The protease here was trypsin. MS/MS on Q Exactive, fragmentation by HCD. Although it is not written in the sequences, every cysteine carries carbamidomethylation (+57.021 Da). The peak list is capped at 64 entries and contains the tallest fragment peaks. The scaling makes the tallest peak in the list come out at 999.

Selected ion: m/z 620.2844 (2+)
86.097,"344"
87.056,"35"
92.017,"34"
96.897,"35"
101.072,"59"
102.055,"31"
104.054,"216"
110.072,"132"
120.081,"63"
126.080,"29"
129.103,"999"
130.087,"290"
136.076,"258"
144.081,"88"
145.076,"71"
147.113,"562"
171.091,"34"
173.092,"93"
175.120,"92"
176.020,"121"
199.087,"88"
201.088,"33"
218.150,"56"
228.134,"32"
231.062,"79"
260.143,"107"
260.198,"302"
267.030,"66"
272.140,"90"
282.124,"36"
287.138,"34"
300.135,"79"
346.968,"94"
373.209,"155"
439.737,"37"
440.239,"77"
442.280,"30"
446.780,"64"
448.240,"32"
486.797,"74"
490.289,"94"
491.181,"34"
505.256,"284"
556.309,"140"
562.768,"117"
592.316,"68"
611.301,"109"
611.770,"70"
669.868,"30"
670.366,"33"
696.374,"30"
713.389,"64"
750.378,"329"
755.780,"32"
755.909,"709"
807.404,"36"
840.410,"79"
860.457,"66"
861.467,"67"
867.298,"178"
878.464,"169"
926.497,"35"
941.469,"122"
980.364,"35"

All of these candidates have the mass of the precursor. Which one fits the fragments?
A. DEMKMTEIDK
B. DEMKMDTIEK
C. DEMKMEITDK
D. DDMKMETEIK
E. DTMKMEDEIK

Option D, DDMKMETEIK.

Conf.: very high
Fragment ions:
y1 +K	147.113
y2 +I	260.198
y4 +TE	490.289
y6 +ME	750.378
y7 +K	878.464
y7^2+	439.737
y8^2+ +M	505.256
y9^2+ +D	562.768
b2 +DD	231.062
b8	980.364
y1-H2O	129.103
y1-NH3	130.087
y7-H2O	860.457
precursor-NH3^2+	611.770
internal-METE	491.181
immonium L/I	86.097
immonium E	102.055
immonium M	104.054
y7-H2O M+1	861.467